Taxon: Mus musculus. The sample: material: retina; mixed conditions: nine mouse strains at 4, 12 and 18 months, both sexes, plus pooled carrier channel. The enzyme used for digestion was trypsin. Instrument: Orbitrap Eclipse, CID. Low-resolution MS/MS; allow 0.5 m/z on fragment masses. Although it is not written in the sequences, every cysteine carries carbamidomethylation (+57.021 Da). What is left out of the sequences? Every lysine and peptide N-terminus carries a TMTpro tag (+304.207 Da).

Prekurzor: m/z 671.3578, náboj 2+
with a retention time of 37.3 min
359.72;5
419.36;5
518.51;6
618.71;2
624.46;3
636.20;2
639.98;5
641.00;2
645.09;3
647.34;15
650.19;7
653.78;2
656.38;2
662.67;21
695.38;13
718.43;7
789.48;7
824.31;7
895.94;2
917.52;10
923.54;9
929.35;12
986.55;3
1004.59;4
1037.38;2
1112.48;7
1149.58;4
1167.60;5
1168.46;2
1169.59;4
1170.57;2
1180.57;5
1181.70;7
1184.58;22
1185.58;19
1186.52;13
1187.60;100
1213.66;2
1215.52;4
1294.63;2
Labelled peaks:
| m/z | ion |
|---|---|
| 624.46 | y5 |
| 695.38 | y6 |
| 824.31 | y7 |
| 923.54 | y8 |
| 419.36 | b1 |
| 518.51 | b2 |
| 647.34 | b3 |
| 718.43 | b4 |
| 789.48 | b5 |
| 917.52 | b6 |
| 1004.59 | b7 |
| 1167.60 | b8 |
| 986.55 | b7-H2O |
| 1149.58 | b8-H2O |
| 662.67 | p-H2O 2+ |
| 1168.46 | b8 M+1 |
Peptide: NVEAAQSYR
Est. probability: 99%
Modified residues: only the fixed ones
Monoisotopic mass: 1340.7009 Da
Precursor mass error: +0.1 ppm
Intensity explained: 35%
Organism: Mus musculus
Peptide ends: one end was not made by the enzyme